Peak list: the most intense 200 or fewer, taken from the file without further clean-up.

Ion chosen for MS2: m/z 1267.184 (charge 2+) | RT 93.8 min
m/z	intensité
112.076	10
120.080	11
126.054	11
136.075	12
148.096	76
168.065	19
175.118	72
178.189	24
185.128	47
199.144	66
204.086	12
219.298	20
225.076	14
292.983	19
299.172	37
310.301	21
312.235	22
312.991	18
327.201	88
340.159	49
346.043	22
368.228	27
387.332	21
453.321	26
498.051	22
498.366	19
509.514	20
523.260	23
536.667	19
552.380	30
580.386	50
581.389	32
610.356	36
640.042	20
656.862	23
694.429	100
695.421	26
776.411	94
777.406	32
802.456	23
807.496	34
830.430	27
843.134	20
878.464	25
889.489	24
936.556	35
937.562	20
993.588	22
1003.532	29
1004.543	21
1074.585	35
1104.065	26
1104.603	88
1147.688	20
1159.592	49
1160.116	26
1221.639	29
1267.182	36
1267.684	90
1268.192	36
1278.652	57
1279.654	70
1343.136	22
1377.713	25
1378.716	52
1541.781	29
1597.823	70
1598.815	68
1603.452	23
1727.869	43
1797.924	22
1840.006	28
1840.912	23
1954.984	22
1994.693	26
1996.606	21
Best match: [Dimethyl]-VAQPK[Dimethyl]NLEGYVGFANLPNQVYR
Assignment confidence: highly likely, 90%
Alternative assignments: none found
Modified residues: dimethylation on the N-terminus and dimethylation on K5; Theoretical neutral mass: 2532.3489 Da; Matched intensity: 56%; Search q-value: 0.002; Protein match: Septin (Septin7, E9Q1G8); Protein's organism: Mus musculus; Precursor neutral mass: 2532.353 Da
Peak labels:
y_1	175.118
y_6	776.411
y_7	889.489
y_8	1003.532
y_9	1074.585
y_10	1221.639
y_11	1278.652
y_12	1377.713
y_14	1597.823
y_19++	1104.065
b_2	199.144
b_3	327.201
b_5	580.386
b_6	694.429
b_7	807.496
b_8	936.556
b_9	993.588
b_12++	656.862
y_20-NH3++	1159.592
precursor++	1267.182
int. ANL	299.172
int. PNQ	340.159
int. PK[Dimethyl]N	368.228
int. PK[Dimethyl]NLE	610.356
F immonium	120.080
Y immonium	136.075
b_5 isotope	581.389
b_8 isotope	937.562
y_8 isotope	1004.543
precursor++ isotope	1267.684
precursor++ 2nd isotope	1268.192
y_11 isotope	1279.654
y_14 isotope	1598.815

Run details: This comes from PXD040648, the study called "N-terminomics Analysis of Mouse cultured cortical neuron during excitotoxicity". The sample derives from Mus musculus. Proteins were subjected to digestion with trypsin. Instrument: LTQ Orbitrap, HCD.